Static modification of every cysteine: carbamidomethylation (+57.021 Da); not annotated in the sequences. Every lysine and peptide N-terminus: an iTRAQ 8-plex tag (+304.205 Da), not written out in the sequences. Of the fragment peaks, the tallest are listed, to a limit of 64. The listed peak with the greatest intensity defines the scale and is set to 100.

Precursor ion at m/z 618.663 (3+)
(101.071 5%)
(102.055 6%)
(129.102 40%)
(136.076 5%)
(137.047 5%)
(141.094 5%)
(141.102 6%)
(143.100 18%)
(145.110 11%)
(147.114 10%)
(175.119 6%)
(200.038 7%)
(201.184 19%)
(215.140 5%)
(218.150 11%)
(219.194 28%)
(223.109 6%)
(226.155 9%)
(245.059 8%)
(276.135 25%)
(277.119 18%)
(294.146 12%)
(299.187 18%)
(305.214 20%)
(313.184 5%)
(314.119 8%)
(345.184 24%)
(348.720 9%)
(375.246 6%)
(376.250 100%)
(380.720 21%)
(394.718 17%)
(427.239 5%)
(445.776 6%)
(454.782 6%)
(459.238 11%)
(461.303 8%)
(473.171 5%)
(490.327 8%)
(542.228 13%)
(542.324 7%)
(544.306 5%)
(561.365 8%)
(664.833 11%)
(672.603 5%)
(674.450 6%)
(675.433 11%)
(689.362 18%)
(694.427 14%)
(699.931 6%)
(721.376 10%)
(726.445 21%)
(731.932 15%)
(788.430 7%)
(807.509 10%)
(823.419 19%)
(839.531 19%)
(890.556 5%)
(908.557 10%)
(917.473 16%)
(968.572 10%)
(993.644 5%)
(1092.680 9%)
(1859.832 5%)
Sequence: APS(+79.97)M(+15.99)VELKQF (0.98)
Chemical formula: C66[13C]14H133N18[15N]2O25PS
Calculated mass: 1852.9619 Da
Intensity explained: 40%
Bonds covered: 5 of 9
Fragment assignments: 101.071 Imm-Q | 102.055 Imm-E | 276.135 y(2)-H2O | 277.119 y(2)-NH3 | 294.146 y(2) | 305.214 intact tag | 376.250 b(1) | 542.324 b(3)-H3PO4 | 674.450 internal LKQ | 675.433 internal ELK | 689.362 b(4)-H3PO4 | 726.445 y(3) | 731.932 b(8)-H3PO4++ | 788.430 b(5)-H3PO4 | 839.531 y(4) | 917.473 b(6)-H3PO4 | 968.572 y(5)

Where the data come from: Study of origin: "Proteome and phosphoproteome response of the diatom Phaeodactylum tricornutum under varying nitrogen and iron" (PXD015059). Source organism: Phaeodactylum tricornutum. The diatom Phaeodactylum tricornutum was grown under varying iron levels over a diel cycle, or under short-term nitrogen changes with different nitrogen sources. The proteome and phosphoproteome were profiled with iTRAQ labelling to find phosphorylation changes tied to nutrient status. Sample details: material: cells; fraction: fraction 2. Acquisition instrument: LTQ Orbitrap Velos.